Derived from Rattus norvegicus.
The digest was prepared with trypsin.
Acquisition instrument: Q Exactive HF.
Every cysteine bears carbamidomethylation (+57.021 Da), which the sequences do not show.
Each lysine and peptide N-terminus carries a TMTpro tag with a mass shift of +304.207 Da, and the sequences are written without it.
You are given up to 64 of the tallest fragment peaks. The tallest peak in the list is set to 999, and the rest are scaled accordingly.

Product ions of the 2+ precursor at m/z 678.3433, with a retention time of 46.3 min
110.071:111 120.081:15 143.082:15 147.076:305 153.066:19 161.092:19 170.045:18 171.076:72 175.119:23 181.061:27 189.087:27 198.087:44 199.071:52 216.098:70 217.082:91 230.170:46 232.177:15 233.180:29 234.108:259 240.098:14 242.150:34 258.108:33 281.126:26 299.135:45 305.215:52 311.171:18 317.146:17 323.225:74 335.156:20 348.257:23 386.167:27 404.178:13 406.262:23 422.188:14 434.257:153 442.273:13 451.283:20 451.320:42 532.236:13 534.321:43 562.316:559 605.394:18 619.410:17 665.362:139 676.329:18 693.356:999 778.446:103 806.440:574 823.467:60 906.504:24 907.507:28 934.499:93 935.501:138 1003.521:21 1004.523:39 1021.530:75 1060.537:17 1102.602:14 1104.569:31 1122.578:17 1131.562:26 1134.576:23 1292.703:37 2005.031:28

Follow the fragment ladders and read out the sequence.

The neutral mass calculated from the precursor m/z 678.3433 and charge 2+ is 1354.672 Da.

y series (read from the C-terminus; start 19.018, water plus a proton):
y1 147.076: +128.058 = Q
y2 234.108: +87.032 = S
y3 335.156: +101.048 = T
y4 422.188: +87.032 = S
From the last y ion to the intact peptide (MH+): 933.49 = a gap, left open

Reading from the N-terminal end, the b series starts at a proton (1.007):
b1 434.257: +433.250 = E with the terminal +304.21
b2 562.316: +128.059 = Q
b3 693.356: +131.040 = M
b4 806.440: +113.084 = L/I
b5 934.499: +128.059 = Q
b6 1021.530: +87.031 = S
b7 1122.578: +101.048 = T
(MH+ - H2O) less the final b ion: 215.09 = tentatively N + T, or Q + S, order unknown

The assignment is EQMLQSTSQ, and calculation gives its mass as 1354.672 Da. The ladders do not distinguish L from I.

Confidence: 0.99
Fragment ions: 147.08 y1 | 161.09 internal ST-CO | 171.08 internal ST-H2O | 189.09 internal ST | 216.10 y2-H2O | 217.08 y2-NH3 | 234.11 y2 | 242.15 internal LQ | 305.22 intact tag | 317.15 y3-H2O | 335.16 y3 | 404.18 y4-H2O | 406.26 a1 | 422.19 y4 | 434.26 b1 | 532.24 y5-H2O | 534.32 a2 | 562.32 b2 | 665.36 a3 | 676.33 b3-NH3 | 693.36 b3 | 778.45 a4 | 806.44 b4 | 906.50 a5 | 934.50 b5 | 1003.52 b6-H2O | 1021.53 b6 | 1104.57 b7-H2O | 1122.58 b7